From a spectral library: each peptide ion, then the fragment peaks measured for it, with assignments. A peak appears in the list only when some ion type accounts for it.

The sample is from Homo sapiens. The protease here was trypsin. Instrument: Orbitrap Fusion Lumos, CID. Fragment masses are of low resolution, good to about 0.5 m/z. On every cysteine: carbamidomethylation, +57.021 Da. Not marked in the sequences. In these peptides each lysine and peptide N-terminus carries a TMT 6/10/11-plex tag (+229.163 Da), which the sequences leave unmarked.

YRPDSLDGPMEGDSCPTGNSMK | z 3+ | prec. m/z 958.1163
1796.70 / 27 (y15)
1382.56 / 13 (y11)
1211.51 / 30 (y9 isotope)
1210.55 / 43 (y9)
1140.47 / 10 (b19++)
1123.48 / 9 (y8)
1077.49 / 29 (b7 isotope)
1076.51 / 36 (b7)
1054.74 / 10 (b17++)
964.49 / 14 (y7 isotope)
963.46 / 19 (y7)
898.81 / 10 (y15++)
875.58 / 8 (b14++)
866.52 / 12 (y6 or b14-H2O++)
831.72 / 48 (b13++)
766.33 / 8 (y5 isotope)
765.40 / 19 (y5)
761.38 / 17 (b4)
746.09 / 35 (b11++)
681.55 / 10 (b10++)
594.29 / 12 (y3)
538.73 / 100 (b7++)
507.27 / 10 (y2)
482.47 / 12 (y7++)
381.37 / 31 (b4++)
376.22 / 9 (y1)
Match probability: 99%

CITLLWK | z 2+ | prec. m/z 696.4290
1016.55 / 26 (b6)
1002.63 / 33 (y6)
889.53 / 59 (y5)
830.48 / 73 (b5)
788.50 / 27 (y4)
771.48 / 100 (y4-NH3)
717.39 / 39 (b4)
687.42 / 46 (p-H2O++)
675.37 / 49 (y3)
604.28 / 31 (b3)
562.35 / 79 (y2)
503.28 / 21 (b2)
475.30 / 15 (a2)
390.21 / 37 (b1)
376.26 / 54 (y1)
Match probability: 99%

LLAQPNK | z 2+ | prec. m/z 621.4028
900.51 / 2 (y6 isotope)
899.52 / 31 (y6)
866.45 / 6 (b6)
786.44 / 35 (y5)
715.39 / 16 (y4)
698.42 / 14 (y4-NH3)
697.39 / 6 (y4-H2O)
656.59 / 2 (b4 isotope)
655.41 / 69 (b4)
627.39 / 7 (a4)
612.70 / 32 (p-H2O++)
587.36 / 100 (y3)
569.41 / 3 (y3-H2O)
527.37 / 38 (b3)
499.39 / 3 (a3)
490.30 / 5 (y2)
456.32 / 30 (b2)
428.35 / 4 (a2)
376.24 / 11 (y1)
343.19 / 25 (b1)
315.23 / 10 (a1)
Match probability: 99%

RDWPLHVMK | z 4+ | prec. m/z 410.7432
606.38 / 5 (y3)
570.40 / 8 (y7++)
567.34 / 8 (b7++)
517.89 / 100 (b6++)
508.30 / 6 (y2 isotope)
507.29 / 39 (y2)
477.36 / 3 (y6++)
473.30 / 12 (a2)
449.33 / 19 (b5++)
392.90 / 2 (b4++)
378.59 / 12 (b7+++)
377.26 / 3 (y1 isotope)
376.21 / 25 (y1)
345.60 / 24 (b6+++)
303.74 / 5 (y3++)
251.16 / 6 (b2++)
Match probability: 99%

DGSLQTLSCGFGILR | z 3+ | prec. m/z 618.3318
944.48 / 20 (b7)
910.46 / 20 (y8 isotope)
909.40 / 85 (y8)
840.10 / 19 (b14++)
822.37 / 36 (y7)
813.39 / 16 (b6-H2O)
783.48 / 55 (b13++)
730.39 / 25 (b5)
698.27 / 17 (b11++)
662.38 / 40 (y6)
605.35 / 19 (y5)
602.29 / 16 (b4)
587.31 / 19 (y5-H2O or b9-H2O++)
562.31 / 17 (y10++)
516.28 / 57 (b8++)
511.78 / 11 (y9++)
507.28 / 16 (b8-H2O++)
472.76 / 41 (b7++)
463.74 / 100 (b7-H2O++)
458.32 / 44 (y4)
455.23 / 14 (y8++)
416.21 / 21 (b6++)
411.87 / 12 (y7++)
401.26 / 13 (y3)
288.17 / 25 (y2)
Match probability: 99%